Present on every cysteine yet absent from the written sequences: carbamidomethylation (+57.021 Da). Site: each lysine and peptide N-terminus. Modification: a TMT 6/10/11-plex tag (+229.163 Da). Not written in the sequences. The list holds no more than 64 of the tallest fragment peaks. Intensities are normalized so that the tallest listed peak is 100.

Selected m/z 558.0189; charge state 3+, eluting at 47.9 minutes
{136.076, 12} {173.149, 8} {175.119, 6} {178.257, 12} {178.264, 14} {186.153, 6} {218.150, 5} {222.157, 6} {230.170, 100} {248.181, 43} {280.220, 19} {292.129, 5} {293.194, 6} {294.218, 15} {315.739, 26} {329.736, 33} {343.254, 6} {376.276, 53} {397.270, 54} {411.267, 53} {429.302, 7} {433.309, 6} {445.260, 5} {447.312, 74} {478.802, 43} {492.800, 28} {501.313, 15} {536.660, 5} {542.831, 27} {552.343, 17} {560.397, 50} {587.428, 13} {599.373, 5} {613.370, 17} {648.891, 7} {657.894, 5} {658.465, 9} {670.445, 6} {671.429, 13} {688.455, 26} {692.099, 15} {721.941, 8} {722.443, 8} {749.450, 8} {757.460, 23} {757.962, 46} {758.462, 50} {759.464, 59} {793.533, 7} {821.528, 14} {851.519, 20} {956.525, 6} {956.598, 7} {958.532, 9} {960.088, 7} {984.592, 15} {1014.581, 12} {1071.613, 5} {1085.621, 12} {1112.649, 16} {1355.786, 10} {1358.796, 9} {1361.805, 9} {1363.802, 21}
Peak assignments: 136.076 -> imm Y | 230.170 -> tag ion | 292.129 -> internal YQ | 294.218 -> b1++ | 329.736 -> b2++ | 376.276 -> y1 | 411.267 -> b3++ | 429.302 -> y2-H2O | 447.312 -> y2 | 492.800 -> b4++ | 552.343 -> prec-NH3+++ | 560.397 -> y3 | 587.428 -> b1 | 613.370 -> b6++ | 648.891 -> b7++ | 658.465 -> b2 | 670.445 -> y4-H2O | 671.429 -> y4-NH3 | 688.455 -> y4 | 793.533 -> a3 | 821.528 -> b3 | 851.519 -> y5 | 956.598 -> a4 | 984.592 -> b4 | 1014.581 -> y6 | 1085.621 -> y7 | 1112.649 -> b5
Peptide call: KAYYQLAK
Assignment confidence: firm
Mods: only the fixed ones | Molecular formula: C71[13C]12H133N14[15N]3O18 | Explained intensity: 51% | Cleavages seen: 7 of 7 | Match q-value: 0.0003 | Observed mass: 1671.035 Da

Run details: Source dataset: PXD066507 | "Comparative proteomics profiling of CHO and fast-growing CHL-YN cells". The sample was sourced from Cricetulus griseus. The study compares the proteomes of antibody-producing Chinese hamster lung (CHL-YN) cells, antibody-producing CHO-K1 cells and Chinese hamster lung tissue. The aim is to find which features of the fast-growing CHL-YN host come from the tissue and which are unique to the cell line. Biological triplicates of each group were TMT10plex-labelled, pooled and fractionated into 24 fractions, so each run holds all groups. Experimental condition: tmt channels: CHO-K1-IgG cells, CHL-YN-IgG cells, lung tissue (triplicates); fraction: 23. Peptides were generated by digestion with trypsin. How were the spectra acquired? On Orbitrap Fusion Lumos, using HCD.